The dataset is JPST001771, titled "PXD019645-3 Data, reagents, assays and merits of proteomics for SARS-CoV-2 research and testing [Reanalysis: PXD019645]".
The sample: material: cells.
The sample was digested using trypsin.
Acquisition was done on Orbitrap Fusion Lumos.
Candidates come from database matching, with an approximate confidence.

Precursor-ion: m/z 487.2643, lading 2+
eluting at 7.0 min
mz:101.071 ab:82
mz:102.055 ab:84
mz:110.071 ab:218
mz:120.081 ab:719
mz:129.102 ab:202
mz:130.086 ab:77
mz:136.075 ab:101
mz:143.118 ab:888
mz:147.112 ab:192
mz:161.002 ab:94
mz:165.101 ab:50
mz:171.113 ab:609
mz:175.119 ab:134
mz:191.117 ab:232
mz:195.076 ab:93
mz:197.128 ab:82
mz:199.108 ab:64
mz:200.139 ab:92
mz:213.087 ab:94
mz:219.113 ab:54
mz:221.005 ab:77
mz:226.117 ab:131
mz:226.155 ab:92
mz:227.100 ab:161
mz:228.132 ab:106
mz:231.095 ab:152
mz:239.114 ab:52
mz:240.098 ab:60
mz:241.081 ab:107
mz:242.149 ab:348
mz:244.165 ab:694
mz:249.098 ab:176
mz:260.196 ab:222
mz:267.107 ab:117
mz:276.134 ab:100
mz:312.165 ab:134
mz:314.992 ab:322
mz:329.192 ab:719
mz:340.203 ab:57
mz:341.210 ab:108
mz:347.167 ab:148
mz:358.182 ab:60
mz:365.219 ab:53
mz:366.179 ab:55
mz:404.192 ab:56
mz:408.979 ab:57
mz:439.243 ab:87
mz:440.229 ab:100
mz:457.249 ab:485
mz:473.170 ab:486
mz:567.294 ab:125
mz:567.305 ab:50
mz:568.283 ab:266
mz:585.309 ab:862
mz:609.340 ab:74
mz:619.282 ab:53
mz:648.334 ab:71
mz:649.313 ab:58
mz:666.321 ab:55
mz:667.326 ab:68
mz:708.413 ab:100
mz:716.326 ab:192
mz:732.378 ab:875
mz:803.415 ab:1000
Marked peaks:
ion	m/z
y1 +R	175.119
y3 +PG	329.192
y4 +Q	457.249
y5 +Q	585.309
y6 +F	732.378
y7 +A	803.415
b2 +GL	171.113
b3 +A	242.149
y3-NH3	312.165
y4-H2O	439.243
y4-NH3	440.229
y5-NH3	568.283
y6-NH3^2+	358.182
a2	143.118
internal AF-CO	191.117
internal AF	219.113
internal QP	226.117
internal FQ	276.134
internal FQQ	404.192
immonium Q	101.071
immonium F	120.081
Suggested sequence: GLAFQQPGR (prob. 0.99)
Monoisotopic mass: 972.5141 Da
Precursor error: -0.1 ppm
Intensity explained: 59%
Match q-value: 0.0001